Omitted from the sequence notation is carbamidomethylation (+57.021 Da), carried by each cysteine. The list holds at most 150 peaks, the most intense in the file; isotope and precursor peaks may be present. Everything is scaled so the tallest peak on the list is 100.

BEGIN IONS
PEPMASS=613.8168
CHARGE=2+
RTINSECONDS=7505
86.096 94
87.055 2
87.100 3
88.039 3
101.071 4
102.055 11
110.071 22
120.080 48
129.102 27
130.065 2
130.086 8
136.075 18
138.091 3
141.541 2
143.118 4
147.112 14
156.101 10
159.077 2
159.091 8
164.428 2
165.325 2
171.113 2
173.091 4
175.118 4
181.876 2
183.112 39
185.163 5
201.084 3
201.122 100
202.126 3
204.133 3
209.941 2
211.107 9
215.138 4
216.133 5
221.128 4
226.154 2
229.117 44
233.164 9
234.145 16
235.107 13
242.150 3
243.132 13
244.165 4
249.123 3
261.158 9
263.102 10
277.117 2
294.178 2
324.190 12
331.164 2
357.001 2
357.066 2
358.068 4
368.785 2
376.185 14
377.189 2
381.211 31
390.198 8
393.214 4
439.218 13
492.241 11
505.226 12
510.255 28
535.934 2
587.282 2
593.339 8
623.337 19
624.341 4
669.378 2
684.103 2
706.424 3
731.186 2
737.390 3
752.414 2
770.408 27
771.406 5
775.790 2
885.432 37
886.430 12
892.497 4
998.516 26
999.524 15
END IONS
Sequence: EVLDFIEFSK
How sure: 0.99
Close rivals: none in contention
Molecular formula: C58H87N11O18; Precursor mass error: -3.3 ppm; Matched intensity: 77%; Bonds covered: 8 of 9; Source protein: EXOC1 (MEDL_20366, A0A8S3RHU5); Location: 455-464; Observed mass: 1225.619 Da
Explained peaks: Imm-L/I = 86.096, Imm-L/I 13C = 87.100, Imm-D = 88.039, a1+ = 102.055, Imm-F = 120.080, y1-H2O+ = 129.102, y1-NH3+ = 130.086, y1+ = 147.112, a2+ = 201.122, a2+ 13C = 202.126, b2-H2O+ = 211.107, IE-CO internal = 215.138, y2-H2O+ = 216.133, b2+ = 229.117, FI-CO internal = 233.164, y2+ = 234.145, FS internal = 235.107, IE internal = 243.132, EF-CO internal = 249.123, FI internal = 261.158, DF internal = 263.102, EF internal = 277.117, b3-H2O+ = 324.190, LDF internal = 376.185, LDF internal 13C = 377.189, y3+ = 381.211, FIE internal = 390.198, b4-H2O+ = 439.218, y4-H2O+ = 492.241, DFIE internal = 505.226, y4+ = 510.255, y5+ = 623.337, y5+ 13C = 624.341, y6+ = 770.408, y6+ 13C = 771.406, y7+ = 885.432, y7+ 13C = 886.430, y8+ = 998.516, y8+ 13C = 999.524

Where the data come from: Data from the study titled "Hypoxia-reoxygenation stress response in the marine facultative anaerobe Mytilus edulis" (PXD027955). The sample analysed here came from Mytilus edulis. Recorded for this sample: material: digestive gland mitochondria; extract: phosphoprotein enrichment; treatment: normoxic control. enzyme=trypsin. Instrument used: Q Exactive.